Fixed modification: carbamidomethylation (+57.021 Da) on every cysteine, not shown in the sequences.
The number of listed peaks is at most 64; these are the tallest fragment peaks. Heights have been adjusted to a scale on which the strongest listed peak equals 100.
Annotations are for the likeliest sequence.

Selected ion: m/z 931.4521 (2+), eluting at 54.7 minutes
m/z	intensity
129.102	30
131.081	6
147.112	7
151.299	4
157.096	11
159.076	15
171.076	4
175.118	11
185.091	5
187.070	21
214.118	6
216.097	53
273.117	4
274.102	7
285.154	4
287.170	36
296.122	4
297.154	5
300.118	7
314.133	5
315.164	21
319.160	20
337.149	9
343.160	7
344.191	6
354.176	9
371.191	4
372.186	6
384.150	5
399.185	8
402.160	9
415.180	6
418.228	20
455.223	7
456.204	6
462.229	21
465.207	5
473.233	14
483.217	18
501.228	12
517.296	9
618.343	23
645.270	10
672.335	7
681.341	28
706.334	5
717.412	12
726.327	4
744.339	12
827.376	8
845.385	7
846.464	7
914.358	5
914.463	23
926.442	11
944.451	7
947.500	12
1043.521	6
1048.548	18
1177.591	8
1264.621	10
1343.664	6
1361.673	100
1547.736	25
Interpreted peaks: 147.112 y1 +K; 319.160 y3 +GD; 418.228 y4 +V; 517.296 y5 +V; 618.343 y6 +T; 717.412 y7 +V; 947.500 y9 +TE; 1048.548 y10 +T; 1177.591 y11 +E; 1264.621 y12 +S; 1361.673 y13 +P; 681.341 y13^2+; 1547.736 y15 +GE; 159.076 b2 +SA; 216.097 b3 +G; 315.164 b4 +V; 372.186 b5 +G; 501.228 b6 +E; 129.102 y1-18; 1343.664 y13-18; 672.335 y13-18^2+; 297.154 b4-18; 354.176 b5-18; 483.217 b6-18; 131.081 a2; 287.170 a4; 344.191 a5; 473.233 a6; 157.096 internal GV; 185.091 internal PS; 187.070 internal GE; 214.118 internal GVG; 285.154 internal AGVG; 296.122 internal EPS-18; 314.133 internal EPS; 343.160 internal GVGE; 371.191 internal VVGD; 415.180 internal PSET; 645.270 internal PSETTE
Peptide: SAGVGEPSETTEVTVVGDK
Estimated confidence: 0.99
Mods: none
Molecular formula: C77H128N20O33
Theoretical neutral mass: 1860.8953 Da
Precursor error: -3.0 ppm
Matched intensity: 75%
Bonds covered: 15 of 18
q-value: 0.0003
Species: Mus musculus
Peptide ends: one end was not made by the enzyme

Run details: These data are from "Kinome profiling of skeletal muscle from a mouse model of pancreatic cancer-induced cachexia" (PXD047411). The material is from Mus musculus. Sample details: strain: C57BL/6J; material: quadriceps muscle; extract: multiplexed kinase inhibitor bead enrichment. Digest: trypsin. Recorded with HCD fragmentation (instrument: Q Exactive HF).